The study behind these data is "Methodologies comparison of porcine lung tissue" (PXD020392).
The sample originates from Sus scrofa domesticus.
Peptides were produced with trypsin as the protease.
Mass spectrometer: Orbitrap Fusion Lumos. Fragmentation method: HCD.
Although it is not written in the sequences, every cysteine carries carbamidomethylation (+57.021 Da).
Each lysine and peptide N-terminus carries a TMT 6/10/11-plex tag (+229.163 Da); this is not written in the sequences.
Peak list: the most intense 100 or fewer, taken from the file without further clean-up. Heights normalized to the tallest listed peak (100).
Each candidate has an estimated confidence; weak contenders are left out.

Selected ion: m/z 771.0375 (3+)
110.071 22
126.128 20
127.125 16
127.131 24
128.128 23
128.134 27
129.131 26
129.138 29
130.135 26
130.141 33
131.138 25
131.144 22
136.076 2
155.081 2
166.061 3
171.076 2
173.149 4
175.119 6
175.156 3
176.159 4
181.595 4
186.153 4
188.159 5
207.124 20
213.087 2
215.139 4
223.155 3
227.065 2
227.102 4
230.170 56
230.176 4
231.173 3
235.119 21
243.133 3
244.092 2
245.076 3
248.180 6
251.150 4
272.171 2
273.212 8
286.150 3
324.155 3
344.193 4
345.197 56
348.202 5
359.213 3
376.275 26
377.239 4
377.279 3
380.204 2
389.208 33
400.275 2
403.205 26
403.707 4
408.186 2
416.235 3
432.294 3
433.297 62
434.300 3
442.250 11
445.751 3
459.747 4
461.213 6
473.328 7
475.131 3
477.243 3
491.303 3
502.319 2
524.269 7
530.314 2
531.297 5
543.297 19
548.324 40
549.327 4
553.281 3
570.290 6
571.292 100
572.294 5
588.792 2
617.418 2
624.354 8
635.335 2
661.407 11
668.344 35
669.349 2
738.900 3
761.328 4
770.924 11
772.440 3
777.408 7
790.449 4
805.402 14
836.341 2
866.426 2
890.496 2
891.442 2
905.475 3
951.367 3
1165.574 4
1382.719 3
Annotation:
* 376.275 = y1 +K
* 433.297 = y2 +G
* 548.324 = y3 +D
* 661.407 = y4 +L
* 790.449 = y5 +E
* 905.475 = y6 +D
* 345.197 = b1 +D
* 442.250 = b2 +P
* 571.292 = b3 +E
* 668.344 = b4 +P
* 805.402 = b5 +H
* 403.205 = b5 2+
* 459.747 = b6 2+ +L
* 524.269 = b7 2+ +E
* 588.792 = b8 2+ +E
* 761.328 = b11 2+ +DDD
* 530.314 = y3-H2O
* 531.297 = y3-NH3
* 553.281 = b3-H2O
* 543.297 = a3
* 777.408 = a5
* 207.124 = PH-CO internal
* 215.139 = LE-CO internal
* 223.155 = HL-CO internal
* 227.065 = ED-H2O internal
* 227.102 = PE internal
* 235.119 = PH internal
* 243.133 = LE internal
* 245.076 = ED internal
* 251.150 = HL internal
* 324.155 = PEP internal
* 348.202 = PHL internal
* 461.213 = PEPH internal
* 475.131 = EDDD internal
* 477.243 = EPHL internal
* 110.071 = H immonium
* 230.170 = intact tag
* 126.128 = reporter ion
* 127.125 = reporter ion
* 127.131 = reporter ion
* 128.128 = reporter ion
* 128.134 = reporter ion
* 129.131 = reporter ion
* 129.138 = reporter ion
* 130.135 = reporter ion
* 130.141 = reporter ion
* 131.138 = reporter ion
* 131.144 = reporter ion
* 231.173 = intact tag isotope
* 377.279 = y1 isotope
* 403.707 = b5 2+ isotope
* 434.300 = y2 isotope
* 549.327 = y3 isotope
* 572.294 = b3 isotope
* 669.349 = b4 isotope
Sequence: DPEPHLEEDDDELDGK [99%]
PTMs: only the fixed ones; Elemental formula: C92[13C]8H153N21[15N]2O39; Mass error: +0.1 ppm; Matched intensity: 82%; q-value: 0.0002; Protein: Rho GDP-dissociation inhibitor 2 (A0A8D1SBT4); Location: 5-20; Species: Sus scrofa; Precursor neutral mass: 2310.091 Da; Residues the ladder does not order: none